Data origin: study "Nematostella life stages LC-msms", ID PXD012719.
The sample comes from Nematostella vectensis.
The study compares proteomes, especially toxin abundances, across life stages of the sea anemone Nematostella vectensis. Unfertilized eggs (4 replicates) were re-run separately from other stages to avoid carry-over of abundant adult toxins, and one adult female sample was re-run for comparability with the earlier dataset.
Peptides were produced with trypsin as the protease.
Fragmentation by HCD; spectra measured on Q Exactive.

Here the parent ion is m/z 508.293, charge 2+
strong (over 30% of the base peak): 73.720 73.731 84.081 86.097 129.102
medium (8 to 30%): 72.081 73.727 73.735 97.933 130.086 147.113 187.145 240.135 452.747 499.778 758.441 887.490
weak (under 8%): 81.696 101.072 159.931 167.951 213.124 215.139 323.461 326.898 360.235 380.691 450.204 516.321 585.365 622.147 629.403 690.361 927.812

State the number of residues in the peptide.
Residue count: 9.

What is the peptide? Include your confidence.
KEEIAAQVK, confident

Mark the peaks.
147.11 y1 +K | 516.32 y5 | 629.40 y6 +I | 758.44 y7 +E | 887.49 y8 +E | 129.10 y1-H2O | 130.09 y1-NH3 | 240.14 b2-H2O | 499.78 prec-NH3 2+ | 72.08 Imm-V | 84.08 Imm-K-NH3 | 86.10 Imm-L/I | 101.07 Imm-Q

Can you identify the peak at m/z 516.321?
Peak at m/z 516.321, assigned y5: the last 5 residues (AAQVK), charge 1+.

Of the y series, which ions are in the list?
y1, y5, y6, y7 and y8.

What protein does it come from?
Uncharacterized protein (NEMVEDRAFT_v1g236578, A7RRT7), residues 215 to 223; number of other genes with the same peptide: 1.